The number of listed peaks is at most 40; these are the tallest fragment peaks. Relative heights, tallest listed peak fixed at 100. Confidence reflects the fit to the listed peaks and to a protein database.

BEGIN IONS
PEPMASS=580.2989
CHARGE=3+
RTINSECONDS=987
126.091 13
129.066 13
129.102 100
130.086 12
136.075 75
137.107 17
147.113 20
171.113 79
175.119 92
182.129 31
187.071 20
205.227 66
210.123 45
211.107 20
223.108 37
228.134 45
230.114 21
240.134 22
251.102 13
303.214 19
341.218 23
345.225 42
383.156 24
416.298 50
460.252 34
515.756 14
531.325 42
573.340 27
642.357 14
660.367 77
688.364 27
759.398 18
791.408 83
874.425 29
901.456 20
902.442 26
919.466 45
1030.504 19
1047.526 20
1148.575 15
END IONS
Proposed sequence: [+42.0106]-GKLSYTQQMEDLKR, probability 85%
Theoretical neutral mass: 1737.8720 Da
Mass error: +1.7 ppm
Backbone bonds with an ion: 11 of 13
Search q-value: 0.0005
Protein match: Myosin-6 (Myh6, Q02566)
Location: 1306-1319
Taxon: Mus musculus
Observed mass: 1737.875 Da
Stretches of unproven order: G1-K2, S4-Y5
Fragment ions:
imm(Y) 136.075
b3²⁺ 171.113
y1 175.119
b2-H2O 210.123
b2-NH3 211.107
int. SY-CO 223.108
b2 228.134
int. TQ 230.114
int. SY 251.102
y2 303.214
b3 341.218
y3 416.298
y8-NH3²⁺ 515.756
y4 531.325
y5-H2O 642.357
y5 660.367
y6 791.408
y7-H2O 901.456
y7-NH3 902.442
y7 919.466
y8-NH3 1030.504
y8 1047.526
y9 1148.575

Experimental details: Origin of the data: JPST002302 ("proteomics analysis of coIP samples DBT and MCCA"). Taxonomy: Mus musculus. Sample details: genotype: wild type; treatment: IgG control pull-down. The protease used was trypsin. Instrument: Q Exactive; fragmentation: HCD.